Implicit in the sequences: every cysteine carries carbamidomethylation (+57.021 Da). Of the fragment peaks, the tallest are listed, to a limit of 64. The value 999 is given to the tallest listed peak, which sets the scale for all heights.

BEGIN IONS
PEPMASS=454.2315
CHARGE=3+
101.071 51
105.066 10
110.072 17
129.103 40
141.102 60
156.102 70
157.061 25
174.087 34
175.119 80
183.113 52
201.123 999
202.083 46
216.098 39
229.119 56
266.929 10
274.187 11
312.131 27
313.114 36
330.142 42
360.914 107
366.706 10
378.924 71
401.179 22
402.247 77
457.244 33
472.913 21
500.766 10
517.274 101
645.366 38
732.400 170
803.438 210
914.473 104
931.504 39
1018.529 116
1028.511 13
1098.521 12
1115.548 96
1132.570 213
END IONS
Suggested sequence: DINSQASKDQVR 0.99
Elemental formula: C54H93N19O22
Mass error: -1.2 ppm
Matched intensity: 83%
Backbone bonds with an ion: 10 of 11
Residues the ladder does not order: D1-I2
Explained peaks:
175.12 y1
274.19 y2
402.25 y3
517.27 y4
645.37 y5
732.40 y6
366.71 y6++
803.44 y7
931.50 y8
1018.53 y9
1132.57 y10
229.12 b2
914.47 y8-NH3
457.24 y8-H2O++
500.77 y9-H2O++
1115.55 y10-NH3
201.12 a2
174.09 int. NS-CO
202.08 int. NS
216.10 int. SQ
312.13 int. NSQ-H2O
330.14 int. NSQ
401.18 int. NSQA
101.07 Imm-Q

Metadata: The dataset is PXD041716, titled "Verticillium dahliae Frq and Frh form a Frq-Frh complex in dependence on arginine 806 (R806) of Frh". The sample material stems from Verticillium dahliae JR2. Sample details: strain: JR2; material: mycelium; medium: simulated xylem medium; time: 2 days; extract: GFP pull-down eluate. For digestion, trypsin was used. The measurements were made on Q Exactive HF. These are deconvoluted peaks, so an ion of higher charge, the precursor included, can appear at its 1+ m/z.